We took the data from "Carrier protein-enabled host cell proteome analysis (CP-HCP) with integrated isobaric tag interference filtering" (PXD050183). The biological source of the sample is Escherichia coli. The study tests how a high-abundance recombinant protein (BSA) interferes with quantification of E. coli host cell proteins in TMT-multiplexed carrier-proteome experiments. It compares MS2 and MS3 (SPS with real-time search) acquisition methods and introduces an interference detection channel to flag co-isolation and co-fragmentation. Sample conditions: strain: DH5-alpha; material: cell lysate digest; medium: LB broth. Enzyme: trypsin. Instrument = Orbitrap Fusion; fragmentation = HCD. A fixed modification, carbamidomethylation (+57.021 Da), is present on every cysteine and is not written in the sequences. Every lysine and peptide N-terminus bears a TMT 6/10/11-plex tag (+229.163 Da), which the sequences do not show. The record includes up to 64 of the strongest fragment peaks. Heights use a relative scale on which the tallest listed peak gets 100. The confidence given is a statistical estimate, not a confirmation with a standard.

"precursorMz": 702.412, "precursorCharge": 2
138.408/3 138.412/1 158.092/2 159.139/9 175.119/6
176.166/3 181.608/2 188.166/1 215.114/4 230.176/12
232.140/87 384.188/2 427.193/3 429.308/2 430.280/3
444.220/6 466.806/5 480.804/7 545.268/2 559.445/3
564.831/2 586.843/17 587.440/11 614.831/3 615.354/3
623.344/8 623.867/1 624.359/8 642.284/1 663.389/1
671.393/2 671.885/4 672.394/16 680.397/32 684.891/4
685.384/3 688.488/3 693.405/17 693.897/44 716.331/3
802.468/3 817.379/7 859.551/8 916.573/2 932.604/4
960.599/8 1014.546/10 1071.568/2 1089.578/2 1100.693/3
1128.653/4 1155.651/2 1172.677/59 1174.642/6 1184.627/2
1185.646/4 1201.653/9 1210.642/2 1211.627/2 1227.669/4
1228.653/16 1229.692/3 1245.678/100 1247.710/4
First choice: KTGNTPDGR, 99%
Modified residues: only the fixed ones; Chemical formula: C53[13C]8H104N16[15N]2O19; Calculated mass: 1402.7934 Da; Measured neutral mass: 1402.809 Da; Residues whose order the peaks leave open: G3-N4, P6-D7
Peak annotations:
175.119,y1
232.140,y2
444.220,y4
545.268,y5
716.331,y7
817.379,y8
587.440,b1
688.488,b2
859.551,b4
430.280,b4 2+
960.599,b5
480.804,b5 2+
1172.677,b7
586.843,b7 2+
1229.692,b8
615.354,b8 2+
158.092,y1-NH3
215.114,y2-NH3
427.193,y4-NH3
642.284,y6-NH3
1155.651,b7-NH3
559.445,a1
932.604,a5
693.405,parent-H2O 2+
693.897,parent-NH3 2+